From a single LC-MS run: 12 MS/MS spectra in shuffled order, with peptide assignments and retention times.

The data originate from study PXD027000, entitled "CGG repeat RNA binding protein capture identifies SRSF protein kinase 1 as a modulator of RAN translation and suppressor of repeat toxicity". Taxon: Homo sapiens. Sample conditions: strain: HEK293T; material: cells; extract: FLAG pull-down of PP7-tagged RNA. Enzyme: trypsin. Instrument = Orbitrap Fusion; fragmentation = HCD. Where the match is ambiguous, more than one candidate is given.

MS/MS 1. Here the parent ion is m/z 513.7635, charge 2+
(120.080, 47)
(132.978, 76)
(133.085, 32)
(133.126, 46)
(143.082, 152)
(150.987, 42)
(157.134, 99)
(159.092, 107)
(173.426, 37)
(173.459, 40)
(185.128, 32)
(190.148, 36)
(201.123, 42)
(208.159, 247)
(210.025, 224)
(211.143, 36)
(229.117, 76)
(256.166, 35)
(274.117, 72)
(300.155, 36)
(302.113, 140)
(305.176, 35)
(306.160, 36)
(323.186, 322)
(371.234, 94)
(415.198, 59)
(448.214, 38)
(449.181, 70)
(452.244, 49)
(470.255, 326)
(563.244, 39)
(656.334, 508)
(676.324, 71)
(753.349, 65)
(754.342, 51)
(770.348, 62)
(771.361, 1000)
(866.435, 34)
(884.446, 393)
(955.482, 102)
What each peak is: [(208.159, "y2 +GK[+4.0251]"), (323.186, "y3 +D"), (470.255, "y4 +F"), (656.334, "y5 +W"), (771.361, "y6 +D"), (884.446, "y7 +I"), (955.482, "y8 +A"), (143.082, "b2 +AA"), (256.166, "b3 +I"), (133.126, "y1-H2O"), (190.148, "y2-H2O"), (305.176, "y3-H2O"), (306.160, "y3-NH3"), (452.244, "y4-H2O"), (753.349, "y6-H2O"), (754.342, "y6-NH3"), (866.435, "y7-H2O"), (157.134, "internal AI-CO"), (185.128, "internal AI"), (201.123, "internal ID-CO"), (229.117, "internal ID"), (274.117, "internal DW-CO"), (300.155, "internal AID"), (302.113, "internal DW"), (415.198, "internal IDW"), (449.181, "internal DWF"), (120.080, "immonium F"), (159.092, "immonium W")]
Proposed peptides:
* AAIDWFDGK[+4.0251] (confidence 99%)
Retention time: 109.5 min

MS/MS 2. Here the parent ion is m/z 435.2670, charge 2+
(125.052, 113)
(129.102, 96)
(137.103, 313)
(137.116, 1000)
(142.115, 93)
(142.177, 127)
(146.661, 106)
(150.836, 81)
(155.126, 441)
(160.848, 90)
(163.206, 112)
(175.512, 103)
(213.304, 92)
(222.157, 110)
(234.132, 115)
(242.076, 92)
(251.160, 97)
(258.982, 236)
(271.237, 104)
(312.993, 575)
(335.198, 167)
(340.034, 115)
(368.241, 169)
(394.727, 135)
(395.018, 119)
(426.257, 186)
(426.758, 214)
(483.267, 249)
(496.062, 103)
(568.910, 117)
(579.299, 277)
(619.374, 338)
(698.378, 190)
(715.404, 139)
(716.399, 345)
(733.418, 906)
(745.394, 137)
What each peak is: [(155.126, "y1 +K[+8.0142]"), (368.241, "y3 +NV"), (483.267, "y4 +D"), (619.374, "y5 +K[+8.0142]"), (733.418, "y6 +N"), (251.160, "b2 +K[+8.0142]N"), (715.404, "b6"), (137.116, "y1-H2O"), (716.399, "y6-NH3"), (234.132, "b2-NH3"), (698.378, "b6-NH3"), (426.257, "precursor-H2O 2+"), (426.758, "precursor-NH3 2+")]
Proposed peptides:
* K[+8.0142]NK[+8.0142]DNVK[+8.0142] (confidence 99%)
Retention time: 18.4 min

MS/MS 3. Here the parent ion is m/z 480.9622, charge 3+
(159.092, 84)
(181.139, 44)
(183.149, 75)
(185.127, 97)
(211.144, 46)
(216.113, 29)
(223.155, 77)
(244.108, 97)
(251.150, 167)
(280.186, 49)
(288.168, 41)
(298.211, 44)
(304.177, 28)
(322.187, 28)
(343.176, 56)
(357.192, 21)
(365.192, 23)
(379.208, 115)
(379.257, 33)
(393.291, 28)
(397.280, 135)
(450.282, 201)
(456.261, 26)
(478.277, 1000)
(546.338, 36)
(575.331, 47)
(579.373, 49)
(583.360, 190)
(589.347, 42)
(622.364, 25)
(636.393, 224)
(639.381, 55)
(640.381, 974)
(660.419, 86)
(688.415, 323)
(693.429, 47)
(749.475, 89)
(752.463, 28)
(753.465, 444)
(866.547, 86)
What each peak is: [(185.127, "y1 +R[+10.0083]"), (298.211, "y2 +L"), (397.280, "y3 +V"), (583.360, "y4 +W"), (640.381, "y5 +G"), (753.465, "y6 +I"), (866.547, "y7 +L"), (251.150, "b2 +HL"), (322.187, "b3 +A"), (379.208, "b4 +G"), (478.277, "b5 +V"), (575.331, "b6 +P"), (288.168, "b6 2+"), (688.415, "b7 +L"), (304.177, "b3-H2O"), (223.155, "a2"), (450.282, "a5"), (660.419, "a7"), (183.149, "internal PL-CO"), (211.144, "internal PL"), (216.113, "internal GW-CO"), (244.108, "internal GW"), (343.176, "internal GWV"), (357.192, "internal IGW"), (456.261, "internal IGWV"), (159.092, "immonium W")]
Proposed peptides:
* HLAGVPLIGWVLR[+10.0083] (confidence 99%)
Retention time: 134.2 min

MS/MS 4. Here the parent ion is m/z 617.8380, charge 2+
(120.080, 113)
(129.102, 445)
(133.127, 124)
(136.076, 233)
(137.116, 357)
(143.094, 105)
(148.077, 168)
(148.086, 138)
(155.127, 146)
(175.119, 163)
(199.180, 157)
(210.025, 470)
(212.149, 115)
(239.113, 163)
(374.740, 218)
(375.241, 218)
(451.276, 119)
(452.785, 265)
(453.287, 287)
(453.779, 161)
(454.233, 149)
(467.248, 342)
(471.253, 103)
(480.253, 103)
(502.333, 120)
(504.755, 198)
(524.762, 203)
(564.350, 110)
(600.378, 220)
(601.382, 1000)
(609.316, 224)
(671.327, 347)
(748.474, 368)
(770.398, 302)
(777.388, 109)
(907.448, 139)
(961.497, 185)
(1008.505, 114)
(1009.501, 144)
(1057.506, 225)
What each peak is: [(155.127, "y1 +K[+8.0142]"), (212.149, "y2 +G"), (471.253, "y4 +MQ"), (671.327, "y6 +AE"), (770.398, "y7 +V"), (907.448, "y8 +H"), (454.233, "y8 2+"), (1008.505, "y9 +T"), (504.755, "y9 2+"), (564.350, "b5"), (137.116, "y1-H2O"), (199.180, "a2"), (1009.501, "y9 isotope")]
Proposed peptides:
* ILTHVAEMQGK[+8.0142] (confidence 99%)
Retention time: 52.5 min

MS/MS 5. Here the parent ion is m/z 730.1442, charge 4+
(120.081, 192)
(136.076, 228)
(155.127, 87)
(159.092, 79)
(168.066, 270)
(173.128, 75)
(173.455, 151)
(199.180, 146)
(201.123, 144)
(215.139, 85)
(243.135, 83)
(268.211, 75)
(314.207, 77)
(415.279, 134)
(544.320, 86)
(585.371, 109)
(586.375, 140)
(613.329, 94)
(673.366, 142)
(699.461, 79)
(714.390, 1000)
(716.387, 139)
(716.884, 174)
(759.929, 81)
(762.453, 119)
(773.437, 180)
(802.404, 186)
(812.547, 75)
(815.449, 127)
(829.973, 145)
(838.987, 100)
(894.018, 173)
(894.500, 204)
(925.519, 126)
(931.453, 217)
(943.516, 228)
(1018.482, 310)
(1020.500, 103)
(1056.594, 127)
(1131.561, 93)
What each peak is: [(155.127, "y1 +K[+8.0142]"), (268.211, "y2 +L"), (415.279, "y3 +F"), (544.320, "y4 +E"), (673.366, "y5 +E"), (802.404, "y6 +E"), (931.453, "y7 +E"), (1018.482, "y8 +S"), (1131.561, "y9 +I"), (762.453, "b7"), (925.519, "b8 +Y"), (716.884, "b12 2+"), (773.437, "b13 2+ +L"), (829.973, "b14 2+ +L"), (894.018, "b15 2+ +Q"), (199.180, "a2"), (173.128, "internal IS-CO"), (201.123, "internal IS"), (120.081, "immonium F"), (136.076, "immonium Y")]
Proposed peptides:
* LLNK[+8.0142]VDAYIQEHLLQISEEEEFLK[+8.0142] (confidence 99%)
Retention time: 135.1 min

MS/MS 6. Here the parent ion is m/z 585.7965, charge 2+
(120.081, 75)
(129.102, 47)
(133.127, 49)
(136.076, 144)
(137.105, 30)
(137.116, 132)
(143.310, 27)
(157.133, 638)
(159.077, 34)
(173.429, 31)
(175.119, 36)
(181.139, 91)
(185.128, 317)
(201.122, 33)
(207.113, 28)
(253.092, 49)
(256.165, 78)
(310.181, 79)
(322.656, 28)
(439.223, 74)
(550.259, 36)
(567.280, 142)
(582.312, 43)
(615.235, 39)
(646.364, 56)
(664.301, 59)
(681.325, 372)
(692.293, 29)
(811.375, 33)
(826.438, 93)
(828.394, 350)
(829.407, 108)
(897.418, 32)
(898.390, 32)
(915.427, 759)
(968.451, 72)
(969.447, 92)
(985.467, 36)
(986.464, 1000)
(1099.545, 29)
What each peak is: [(181.139, "y1 +R[+6.0201]"), (310.181, "y2 +E"), (439.223, "y3 +E"), (567.280, "y4 +Q"), (681.325, "y5 +N"), (828.394, "y6 +F"), (915.427, "y7 +S"), (986.464, "y8 +A"), (1099.545, "y9 +L"), (185.128, "b2 +AL"), (256.165, "b3 +A"), (550.259, "y4-NH3"), (664.301, "y5-NH3"), (897.418, "y7-H2O"), (968.451, "y8-H2O"), (157.133, "a2"), (159.077, "internal AS"), (120.081, "immonium F")]
Proposed peptides:
* ALASFNQEER[+6.0201] (confidence 99%)
Retention time: 59.0 min

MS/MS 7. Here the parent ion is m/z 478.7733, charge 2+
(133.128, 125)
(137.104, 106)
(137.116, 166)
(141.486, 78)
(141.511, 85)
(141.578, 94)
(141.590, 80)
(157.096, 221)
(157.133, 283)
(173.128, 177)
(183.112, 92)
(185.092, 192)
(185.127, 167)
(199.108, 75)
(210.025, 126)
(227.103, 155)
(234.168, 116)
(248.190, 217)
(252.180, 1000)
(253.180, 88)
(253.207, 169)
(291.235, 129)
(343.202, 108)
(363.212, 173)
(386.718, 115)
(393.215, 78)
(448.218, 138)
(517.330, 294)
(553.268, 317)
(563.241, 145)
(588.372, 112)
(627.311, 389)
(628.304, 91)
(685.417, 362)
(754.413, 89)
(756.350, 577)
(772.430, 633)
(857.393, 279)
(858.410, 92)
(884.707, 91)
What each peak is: [(291.235, "y2 +K[+8.0142]K[+8.0142]"), (517.330, "y4 +PE"), (588.372, "y5 +A"), (685.417, "y6 +P"), (185.092, "b2 +SP"), (137.116, "y1-H2O"), (157.096, "a2")]
Proposed peptides:
* SPSPAPEK[+8.0142]K[+8.0142] (confidence 99%)
Retention time: 24.3 min

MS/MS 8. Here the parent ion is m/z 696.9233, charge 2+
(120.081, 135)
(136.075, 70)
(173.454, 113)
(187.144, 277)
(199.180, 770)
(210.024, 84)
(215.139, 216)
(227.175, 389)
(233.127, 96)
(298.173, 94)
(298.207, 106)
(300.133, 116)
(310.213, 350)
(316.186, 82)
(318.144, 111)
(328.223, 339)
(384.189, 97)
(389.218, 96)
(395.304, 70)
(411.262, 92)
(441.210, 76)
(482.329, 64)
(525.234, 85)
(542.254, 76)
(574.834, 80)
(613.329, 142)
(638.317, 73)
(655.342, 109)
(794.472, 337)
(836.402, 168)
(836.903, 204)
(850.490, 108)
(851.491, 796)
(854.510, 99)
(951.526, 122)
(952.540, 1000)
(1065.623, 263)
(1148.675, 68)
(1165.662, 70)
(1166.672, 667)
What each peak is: [(298.207, "y2 +FK[+4.0251]"), (482.329, "y4 +AI"), (794.472, "y7 +PTN"), (851.491, "y8 +G"), (952.540, "y9 +T"), (1065.623, "y10 +L"), (1166.672, "y11 +T"), (227.175, "b2 +II"), (328.223, "b3 +T"), (574.834, "y11-H2O 2+"), (310.213, "b3-H2O"), (199.180, "a2"), (187.144, "internal IT-CO"), (215.139, "internal IT"), (298.173, "internal TLT-H2O"), (316.186, "internal TLT"), (384.189, "internal PTNA"), (120.081, "immonium F")]
Proposed peptides:
* IITLTGPTNAIFK[+4.0251] (confidence 99%)
Retention time: 123.2 min

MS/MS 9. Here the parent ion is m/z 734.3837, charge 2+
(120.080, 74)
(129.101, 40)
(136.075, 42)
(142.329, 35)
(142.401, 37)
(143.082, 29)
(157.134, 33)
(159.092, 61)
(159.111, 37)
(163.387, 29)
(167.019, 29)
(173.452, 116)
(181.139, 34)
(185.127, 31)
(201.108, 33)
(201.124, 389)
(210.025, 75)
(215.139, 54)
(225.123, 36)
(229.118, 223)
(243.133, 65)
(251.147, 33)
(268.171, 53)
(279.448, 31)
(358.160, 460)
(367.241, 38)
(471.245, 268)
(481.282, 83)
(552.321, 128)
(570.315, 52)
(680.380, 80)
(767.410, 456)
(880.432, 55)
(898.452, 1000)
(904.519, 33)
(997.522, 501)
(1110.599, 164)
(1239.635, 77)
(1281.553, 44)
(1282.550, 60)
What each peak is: [(181.139, "y1 +R[+6.0201]"), (268.171, "y2 +S"), (367.241, "y3 +V"), (481.282, "y4 +N"), (552.321, "y5 +A"), (680.380, "y6 +Q"), (767.410, "y7 +S"), (898.452, "y8 +M"), (997.522, "y9 +V"), (1110.599, "y10 +L"), (1239.635, "y11 +E"), (229.118, "b2 +DI"), (358.160, "b3 +E"), (471.245, "b4 +L"), (570.315, "b5 +V"), (251.147, "y2-NH3"), (880.432, "y8-H2O"), (201.124, "a2"), (215.139, "internal IE-CO"), (225.123, "internal IE-H2O"), (243.133, "internal IE")]
Proposed peptides:
* DIELVMSQANVSR[+6.0201] (confidence 99%)
Retention time: 110.8 min

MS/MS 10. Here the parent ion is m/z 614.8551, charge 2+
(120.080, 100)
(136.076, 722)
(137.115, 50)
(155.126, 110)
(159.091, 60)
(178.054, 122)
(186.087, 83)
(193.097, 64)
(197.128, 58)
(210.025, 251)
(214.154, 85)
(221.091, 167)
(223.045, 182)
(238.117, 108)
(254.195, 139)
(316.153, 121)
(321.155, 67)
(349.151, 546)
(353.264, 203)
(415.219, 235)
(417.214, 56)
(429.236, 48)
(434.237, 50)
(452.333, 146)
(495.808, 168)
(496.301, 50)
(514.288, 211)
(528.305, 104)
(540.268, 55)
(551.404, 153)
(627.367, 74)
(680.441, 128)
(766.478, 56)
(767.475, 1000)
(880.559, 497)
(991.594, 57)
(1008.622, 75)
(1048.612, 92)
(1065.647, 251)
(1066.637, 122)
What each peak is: [(155.126, "y1 +K[+8.0142]"), (254.195, "y2 +V"), (353.264, "y3 +V"), (452.333, "y4 +V"), (551.404, "y5 +V"), (680.441, "y6 +E"), (767.475, "y7 +S"), (880.559, "y8 +I"), (1008.622, "y9 +Q"), (1065.647, "y10 +G"), (221.091, "b2 +YG"), (349.151, "b3 +Q"), (137.115, "y1-H2O"), (991.594, "y9-NH3"), (495.808, "y9-H2O 2+"), (496.301, "y9-NH3 2+"), (1048.612, "y10-NH3"), (193.097, "a2"), (321.155, "a3"), (186.087, "internal GQ"), (316.153, "internal SEV"), (415.219, "internal SEVV"), (429.236, "internal ISEV"), (136.076, "immonium Y")]
Proposed peptides:
* YGQISEVVVVK[+8.0142] (confidence 99%)
Retention time: 89.6 min

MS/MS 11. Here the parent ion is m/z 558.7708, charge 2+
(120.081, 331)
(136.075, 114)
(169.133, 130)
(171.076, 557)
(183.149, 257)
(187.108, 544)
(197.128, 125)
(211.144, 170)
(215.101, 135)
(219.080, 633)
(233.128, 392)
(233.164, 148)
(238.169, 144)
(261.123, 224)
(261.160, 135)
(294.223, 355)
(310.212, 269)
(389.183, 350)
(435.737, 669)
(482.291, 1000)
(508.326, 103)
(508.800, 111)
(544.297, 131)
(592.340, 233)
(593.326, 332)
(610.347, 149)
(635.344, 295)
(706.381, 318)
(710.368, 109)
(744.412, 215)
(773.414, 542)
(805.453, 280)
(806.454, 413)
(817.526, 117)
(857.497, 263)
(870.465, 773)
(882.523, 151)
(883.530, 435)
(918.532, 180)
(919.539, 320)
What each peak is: [(238.169, "y2 +SK[+4.0251]"), (482.291, "y4 +PF"), (610.347, "y5 +Q"), (773.414, "y6 +Y"), (870.465, "y7 +P"), (435.737, "y7 2+"), (592.340, "y5-H2O"), (593.326, "y5-NH3"), (219.080, "a2"), (233.128, "internal PY-CO"), (261.123, "internal PY"), (389.183, "internal PYQ"), (120.081, "immonium F"), (136.075, "immonium Y")]
Proposed peptides:
* DMPYQPFSK[+4.0251] (confidence 99%)
Retention time: 94.4 min

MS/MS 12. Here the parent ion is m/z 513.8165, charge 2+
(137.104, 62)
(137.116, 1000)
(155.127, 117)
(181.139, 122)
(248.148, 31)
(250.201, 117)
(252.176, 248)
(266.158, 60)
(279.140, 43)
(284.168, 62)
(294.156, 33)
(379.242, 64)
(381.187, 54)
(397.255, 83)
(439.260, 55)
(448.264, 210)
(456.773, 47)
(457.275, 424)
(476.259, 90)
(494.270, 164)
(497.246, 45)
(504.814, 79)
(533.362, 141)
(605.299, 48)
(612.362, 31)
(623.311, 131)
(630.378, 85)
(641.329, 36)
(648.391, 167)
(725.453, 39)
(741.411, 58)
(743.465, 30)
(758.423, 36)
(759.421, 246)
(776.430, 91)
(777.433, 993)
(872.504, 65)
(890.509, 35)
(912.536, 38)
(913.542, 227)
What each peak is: [(155.127, "y1 +K[+8.0142]"), (284.168, "y2 +E"), (397.255, "y3 +L"), (533.362, "y4 +K[+8.0142]"), (648.391, "y5 +D"), (777.433, "y6 +E"), (913.542, "y7 +K[+8.0142]"), (457.275, "y7 2+"), (250.201, "b2 +LK[+8.0142]"), (379.242, "b3 +E"), (494.270, "b4 +D"), (630.378, "b5 +K[+8.0142]"), (743.465, "b6 +L"), (872.504, "b7 +E"), (137.116, "y1-H2O"), (266.158, "y2-H2O"), (759.421, "y6-H2O"), (476.259, "b4-H2O"), (612.362, "b5-H2O"), (725.453, "b6-H2O"), (504.814, "precursor-H2O 2+"), (381.187, "internal K[+8.0142]ED")]
Proposed peptides:
* LK[+8.0142]EDK[+8.0142]LEK[+8.0142] (confidence 99%)
Retention time: 28.8 min